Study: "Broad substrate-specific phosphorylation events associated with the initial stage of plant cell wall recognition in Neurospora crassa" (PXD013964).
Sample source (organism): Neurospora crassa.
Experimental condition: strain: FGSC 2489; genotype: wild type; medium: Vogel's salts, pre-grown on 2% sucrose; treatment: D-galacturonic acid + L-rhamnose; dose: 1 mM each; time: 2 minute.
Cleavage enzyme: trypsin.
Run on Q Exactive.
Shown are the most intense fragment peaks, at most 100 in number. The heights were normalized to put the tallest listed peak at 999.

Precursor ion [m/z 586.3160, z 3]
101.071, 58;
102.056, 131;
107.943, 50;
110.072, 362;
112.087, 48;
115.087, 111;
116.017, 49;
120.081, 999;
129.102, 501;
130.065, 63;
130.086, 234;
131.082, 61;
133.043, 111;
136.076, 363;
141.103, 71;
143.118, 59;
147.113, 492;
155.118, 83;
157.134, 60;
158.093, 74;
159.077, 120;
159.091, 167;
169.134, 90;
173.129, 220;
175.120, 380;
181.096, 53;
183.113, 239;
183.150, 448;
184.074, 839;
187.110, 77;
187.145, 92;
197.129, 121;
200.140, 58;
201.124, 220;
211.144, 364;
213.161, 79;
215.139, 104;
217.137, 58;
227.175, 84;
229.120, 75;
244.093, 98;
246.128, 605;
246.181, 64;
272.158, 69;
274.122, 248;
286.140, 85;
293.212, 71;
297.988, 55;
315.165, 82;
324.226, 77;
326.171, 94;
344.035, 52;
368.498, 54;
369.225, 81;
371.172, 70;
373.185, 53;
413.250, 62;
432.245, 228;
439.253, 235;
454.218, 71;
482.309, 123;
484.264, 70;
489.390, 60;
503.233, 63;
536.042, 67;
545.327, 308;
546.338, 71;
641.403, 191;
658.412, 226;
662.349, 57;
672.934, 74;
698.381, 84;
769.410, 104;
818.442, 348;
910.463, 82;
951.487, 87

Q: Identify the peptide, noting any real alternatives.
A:
#1 C[Carbamidomethyl]LPILDGAVC[Carbamidomethyl]ILDAVK	near certain, 99%

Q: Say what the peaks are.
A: y1-H2O+ = 129.10 | y1-NH3+ = 130.09 | a1+ = 133.04 | y1+ = 147.11 | int(DGA) = 244.09 | a2+ = 246.13 | y2+ = 246.18 | b2+ = 274.12 | int(LDG) = 286.14 | int(LPI) = 324.23 | b3+ = 371.17 | y4+ = 432.25 | int(PILD) = 439.25 | b4+ = 484.26 | y5+ = 545.33 | y6+ = 658.41 | y7+ = 818.44

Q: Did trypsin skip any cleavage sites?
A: The peptide contains none.

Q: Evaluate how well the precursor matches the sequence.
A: theoretical_mz=586.3160; error=-0.1 ppm.